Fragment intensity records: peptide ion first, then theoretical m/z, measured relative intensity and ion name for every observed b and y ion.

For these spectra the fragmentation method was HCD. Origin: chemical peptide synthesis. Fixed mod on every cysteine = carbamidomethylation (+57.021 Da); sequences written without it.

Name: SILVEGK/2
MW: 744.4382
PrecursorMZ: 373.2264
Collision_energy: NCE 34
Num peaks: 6
147.113 999 y1
201.123 616 b2
204.134 972 y2
333.177 560 y3
432.245 430 y4
545.329 489 y5

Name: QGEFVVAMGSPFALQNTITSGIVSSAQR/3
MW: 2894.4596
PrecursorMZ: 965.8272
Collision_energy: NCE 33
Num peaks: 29
175.119 120 y1
186.087 52 b2
303.178 50 y2
315.130 158 b3
374.215 63 y3
461.247 162 y4
462.198 80 b4
548.279 364 y5
561.267 106 b5
647.347 364 y6
660.335 88 b6
731.372 104 b7
760.431 107 y7
817.453 392 y8
862.413 64 b8
904.485 412 y9
919.434 36 b9
945.508 90 y18++
1005.532 999 y10
1118.616 349 y11
1219.664 178 y12
1250.587 22 b12
1321.625 41 b13
1333.707 265 y13
1434.709 21 b14
1461.766 108 y14
1562.767 14 b15
1574.850 61 y15
1645.887 22 y16

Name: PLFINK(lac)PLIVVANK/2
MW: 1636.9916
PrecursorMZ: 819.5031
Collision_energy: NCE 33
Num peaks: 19
147.113 166 y1
211.144 999 b2
261.156 384 y2
332.193 343 y3
358.213 855 b3
431.261 296 y4
441.758 63 b7++
471.297 147 b4
530.330 254 y5
585.340 126 b5
643.414 117 y6
785.456 302 b6
853.551 877 y8
995.592 70 b8
1053.667 168 y9
1108.677 145 b9
1167.710 545 y10
1280.794 171 y11
1427.862 226 y12

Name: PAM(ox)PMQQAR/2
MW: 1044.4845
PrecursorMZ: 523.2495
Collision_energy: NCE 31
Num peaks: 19
169.097 449 b2
175.119 55 y1
246.156 27 y2
251.640 1 y4++
316.133 413 b3
365.687 108 y6++
374.215 32 y3
413.185 6 b4
439.205 99 y7++
474.723 8 y8++
502.273 50 y4
544.226 3 b5
633.314 46 y5
672.284 4 b6
730.366 999 y6
800.343 2 b7
871.380 3 b8
877.402 118 y7
948.439 97 y8